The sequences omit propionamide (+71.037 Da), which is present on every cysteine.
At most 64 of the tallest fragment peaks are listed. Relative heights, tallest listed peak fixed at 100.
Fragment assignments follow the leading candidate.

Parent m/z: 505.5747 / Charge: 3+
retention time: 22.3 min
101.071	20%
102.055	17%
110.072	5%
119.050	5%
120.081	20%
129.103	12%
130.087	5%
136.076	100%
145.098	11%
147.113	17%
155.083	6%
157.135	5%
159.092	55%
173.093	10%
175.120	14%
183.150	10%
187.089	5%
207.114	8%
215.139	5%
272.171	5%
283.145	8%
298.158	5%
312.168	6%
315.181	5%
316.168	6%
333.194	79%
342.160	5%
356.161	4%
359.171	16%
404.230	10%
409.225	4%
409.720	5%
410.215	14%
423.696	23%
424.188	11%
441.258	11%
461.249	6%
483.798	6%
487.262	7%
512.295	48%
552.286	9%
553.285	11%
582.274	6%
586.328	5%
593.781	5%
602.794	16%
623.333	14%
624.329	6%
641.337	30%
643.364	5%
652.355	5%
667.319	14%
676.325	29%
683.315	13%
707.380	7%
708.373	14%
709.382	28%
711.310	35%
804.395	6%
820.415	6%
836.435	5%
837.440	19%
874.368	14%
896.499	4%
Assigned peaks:
175.120: y1 +R
441.258: y3 +H(+15.99)I
512.295: y4 +A
641.337: y5 +E
804.395: y6 +Y
602.794: y9++ +RDE
676.325: y10++ +F
582.274: b4
711.310: b5 +E
356.161: b5++
874.368: b6 +Y
623.333: y5-H2O
312.168: y5-H2O++
593.781: y9-H2O++
667.319: y10-H2O++
283.145: a2
683.315: a5
102.055: imm(E)
110.072: imm(H)
120.081: imm(F)
136.076: imm(Y)
Leading candidate: YFRDEYEAH(+15.99)IR
Chance of being right: 0.75

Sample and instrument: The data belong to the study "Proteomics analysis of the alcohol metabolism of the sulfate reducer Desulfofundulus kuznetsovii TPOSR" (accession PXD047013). Species of origin: Desulfofundulus sp. TPOSR. The sample: strain: TPOSR (DSM 110707); genome: GCF_011393055.1; material: cells; treatment: lactate (20 mM) as electron donor; time: mid-exponential phase. The proteins had been digested by trypsin. Instrument: Orbitrap Exploris 480; fragmentation: HCD.